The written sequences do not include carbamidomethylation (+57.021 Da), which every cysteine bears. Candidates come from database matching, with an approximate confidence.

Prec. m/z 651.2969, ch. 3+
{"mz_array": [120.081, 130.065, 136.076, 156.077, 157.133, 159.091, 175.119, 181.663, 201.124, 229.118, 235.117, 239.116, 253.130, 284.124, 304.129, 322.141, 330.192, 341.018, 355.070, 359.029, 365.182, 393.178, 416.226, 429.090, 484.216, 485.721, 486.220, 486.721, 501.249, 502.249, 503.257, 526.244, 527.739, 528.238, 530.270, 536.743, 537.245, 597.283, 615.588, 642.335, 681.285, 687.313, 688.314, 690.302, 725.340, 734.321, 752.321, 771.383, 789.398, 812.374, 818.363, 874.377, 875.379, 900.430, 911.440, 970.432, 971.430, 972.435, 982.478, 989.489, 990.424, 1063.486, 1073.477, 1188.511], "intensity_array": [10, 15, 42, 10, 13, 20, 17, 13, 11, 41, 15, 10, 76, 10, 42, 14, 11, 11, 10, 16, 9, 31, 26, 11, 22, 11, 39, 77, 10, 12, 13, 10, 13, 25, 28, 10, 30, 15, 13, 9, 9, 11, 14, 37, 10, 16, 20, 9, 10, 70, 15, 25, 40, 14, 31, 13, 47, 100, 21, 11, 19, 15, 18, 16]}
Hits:
- N(deam)GAGPAPDAPLNWCNPSGR: good
PTMs: deamidation on N1 | Formula: C82H122N26O28S | Theoretical neutral mass: 1950.8643 Da | Share of listed intensity explained: 13% | Bond coverage: 7 of 18 | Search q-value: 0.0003 | From protein: Glucanase (celA1, Q79G13) | Location: 307-325 | Species: Mycobacterium tuberculosis
Peak assignments:
y1: 175.119
y4: 416.226
y5: 530.270
y6: 690.302
y8: 990.424
b8: 681.285
b9: 752.321
immonium W: 159.091

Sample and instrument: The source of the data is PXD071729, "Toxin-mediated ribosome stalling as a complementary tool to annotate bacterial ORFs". The sample was taken from Mycobacterium tuberculosis H37Rv. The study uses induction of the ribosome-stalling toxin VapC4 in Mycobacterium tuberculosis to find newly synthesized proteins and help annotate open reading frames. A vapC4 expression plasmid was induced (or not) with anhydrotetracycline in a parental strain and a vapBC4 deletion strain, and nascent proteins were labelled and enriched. Enzyme: trypsin. Spectra were acquired on Orbitrap Eclipse.